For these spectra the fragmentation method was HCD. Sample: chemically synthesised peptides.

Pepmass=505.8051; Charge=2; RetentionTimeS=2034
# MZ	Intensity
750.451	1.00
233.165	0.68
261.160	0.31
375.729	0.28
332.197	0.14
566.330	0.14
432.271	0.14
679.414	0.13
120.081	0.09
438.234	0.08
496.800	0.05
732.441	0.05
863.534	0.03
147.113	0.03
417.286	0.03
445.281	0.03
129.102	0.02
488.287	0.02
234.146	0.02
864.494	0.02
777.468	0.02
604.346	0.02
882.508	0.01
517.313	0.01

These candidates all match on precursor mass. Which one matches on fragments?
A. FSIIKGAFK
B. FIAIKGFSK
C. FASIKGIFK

The answer is B, FIAIKGFSK. b and y ions matched: 4 for A, 14 for B and 5 for C.

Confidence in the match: firm
Annotation: immonium F (120.081); y1-H2O (129.102); y1 (147.113); a2 (233.165); y2 (234.146); b2 (261.160); b3 (332.197); y7 2+ (375.729); a4 (417.286); y8 2+ (432.271); y4 (438.234); b4 (445.281); parent-H2O 2+ (496.800); y5 (566.330); y6 (679.414); y7-H2O (732.441); y7 (750.451); b7 (777.468); y8 (863.534); b8 (864.494)